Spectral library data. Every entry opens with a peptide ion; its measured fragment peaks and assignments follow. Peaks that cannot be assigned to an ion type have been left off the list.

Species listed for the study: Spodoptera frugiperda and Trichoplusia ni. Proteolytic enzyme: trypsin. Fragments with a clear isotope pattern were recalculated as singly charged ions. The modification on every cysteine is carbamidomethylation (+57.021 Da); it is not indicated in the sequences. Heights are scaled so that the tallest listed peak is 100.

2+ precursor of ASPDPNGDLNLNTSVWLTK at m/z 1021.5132
147.113 19 y1
213.087 82 internal-PD
248.162 30 y2
547.326 70 y4
827.437 21 y15-18^2+
836.444 100 y15^2+
942.491 25 y17^2+
948.524 49 y8
1061.616 24 y9
1175.628 33 y10
1288.737 53 y11
1442.749 20 y13-18
1460.797 23 y13
1671.864 25 y15
Match confidence: very high

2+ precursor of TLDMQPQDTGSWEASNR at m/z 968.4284
187.144 12 a2
215.139 6 b2
219.079 3 internal-DM-28
247.075 7 internal-DM
260.106 2 internal-MQ
273.119 3 internal-ASN
312.158 2 b3-18
330.166 22 b3
447.231 6 y4
461.207 2 b4
674.297 7 y12^2+
906.407 7 y8
1007.456 15 y9
1122.480 10 y10
1250.528 2 y11
1347.592 100 y12
1458.619 3 y13-17
Match confidence: very high

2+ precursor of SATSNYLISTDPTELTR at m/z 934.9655
159.076 4 b2
175.119 5 y1
202.082 3 internal-SN
242.113 2 b3-18
260.124 4 b3
303.129 3 internal-TSN
329.146 3 b4-18
365.145 7 internal-SNY
389.251 5 y3
443.190 5 b5-18
444.174 5 b5-17
461.201 3 b5
466.192 4 internal-TSNY
606.253 6 b6-18
607.239 7 b6-17
624.263 9 b6
698.380 3 y6-18
699.374 3 y6-17
716.395 100 y6
719.337 3 b7-18
737.343 2 b7
831.423 11 y7
932.473 13 y8
1001.486 2 y9-18
1019.502 86 y9
1114.575 4 y10-18
1132.584 67 y10
1245.670 50 y11
1408.744 18 y12
1522.762 5 y13
Match confidence: very high